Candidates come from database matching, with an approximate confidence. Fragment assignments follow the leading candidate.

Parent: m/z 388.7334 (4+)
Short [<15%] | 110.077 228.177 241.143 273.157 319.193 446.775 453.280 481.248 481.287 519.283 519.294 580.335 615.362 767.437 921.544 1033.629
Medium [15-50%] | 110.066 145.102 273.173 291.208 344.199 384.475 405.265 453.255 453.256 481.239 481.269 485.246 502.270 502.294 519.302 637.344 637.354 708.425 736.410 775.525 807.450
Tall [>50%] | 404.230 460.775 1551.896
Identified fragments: 405.265 = y2 +NK[+144.1021] | 519.302 = y3 +N | 344.199 = b2 +[+144.1021]-QA | 481.269 = b3 +H | 580.335 = b4 +V | 637.354 = b5 +G | 736.410 = b6 +V | 807.450 = b7 +A | 404.230 = b7^2 | 460.775 = b8^2 +L | 1033.629 = b9 +L | 502.270 = y3-NH3 | 615.362 = y4-NH3 | 708.425 = a6 | 384.475 = precursor-NH3^4
Match: [+144.1021]-QAHVGVALLNNK[+144.1021] - 99%
Molecular formula: C63[13C]6H118N20[15N]2O18
Intensity explained: 49%
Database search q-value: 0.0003
Stretches of unproven order: Q1-A2, N11-K12

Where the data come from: Species sampled: Arabidopsis thaliana. Protease used: trypsin. Mass spectrometer: TripleTOF 5600.